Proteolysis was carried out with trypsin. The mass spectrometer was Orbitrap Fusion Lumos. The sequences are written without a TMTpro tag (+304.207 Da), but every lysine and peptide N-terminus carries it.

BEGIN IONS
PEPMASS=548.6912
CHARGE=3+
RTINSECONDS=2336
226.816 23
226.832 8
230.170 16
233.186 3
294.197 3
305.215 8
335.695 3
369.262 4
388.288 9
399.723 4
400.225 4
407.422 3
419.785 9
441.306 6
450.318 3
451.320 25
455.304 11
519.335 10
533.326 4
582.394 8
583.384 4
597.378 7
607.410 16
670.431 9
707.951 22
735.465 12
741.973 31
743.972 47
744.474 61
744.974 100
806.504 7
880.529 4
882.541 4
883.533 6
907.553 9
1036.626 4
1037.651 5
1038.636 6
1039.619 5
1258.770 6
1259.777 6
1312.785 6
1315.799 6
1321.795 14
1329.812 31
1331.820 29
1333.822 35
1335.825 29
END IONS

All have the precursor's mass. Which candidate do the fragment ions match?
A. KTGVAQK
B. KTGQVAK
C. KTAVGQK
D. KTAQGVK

D, which is KTAQGVK. Matched fragment ions of the b and y series: 6 for A, 6 for B, 8 for C and 11 for D.

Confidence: 0.98
Peaks accounted for: 305.215: cleaved tag | 369.262: b1(2+) | 419.785: b2(2+) | 451.320: y1 | 455.304: b3(2+) | 519.335: b4(2+) | 597.378: b6(2+) | 607.410: y3 | 735.465: y4 | 806.504: y5 | 907.553: y6 | 1037.651: b4